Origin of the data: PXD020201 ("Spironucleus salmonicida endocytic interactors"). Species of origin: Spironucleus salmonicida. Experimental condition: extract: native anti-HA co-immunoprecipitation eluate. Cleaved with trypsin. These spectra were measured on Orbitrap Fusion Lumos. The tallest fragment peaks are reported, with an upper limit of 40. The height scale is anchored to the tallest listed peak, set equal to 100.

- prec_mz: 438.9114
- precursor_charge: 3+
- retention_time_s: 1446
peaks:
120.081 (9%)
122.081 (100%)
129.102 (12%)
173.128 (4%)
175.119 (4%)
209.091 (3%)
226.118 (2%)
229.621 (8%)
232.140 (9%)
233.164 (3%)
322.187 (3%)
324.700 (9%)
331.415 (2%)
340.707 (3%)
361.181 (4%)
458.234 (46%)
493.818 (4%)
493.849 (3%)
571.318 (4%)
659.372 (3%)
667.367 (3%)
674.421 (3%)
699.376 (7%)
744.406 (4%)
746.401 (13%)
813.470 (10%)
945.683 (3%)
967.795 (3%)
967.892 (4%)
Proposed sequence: VKQLM(ox)GALPEGR - 99%
Elemental formula: C56H99N17O17S; Theoretical neutral mass: 1313.7126 Da; Mass error: -0.1 ppm; Explained intensity: 30%; Bond coverage: 6 of 11; Protein's organism: Spironucleus salmonicida; Neutral mass: 1313.712 Da; Order not fixed by the main ion series: V1-M5, G6-A7
Fragment annotation:
y1: 175.119
y2: 232.140
y3: 361.181
y4: 458.234
y4²⁺: 229.621
y5: 571.318
y7: 699.376
b7: 744.406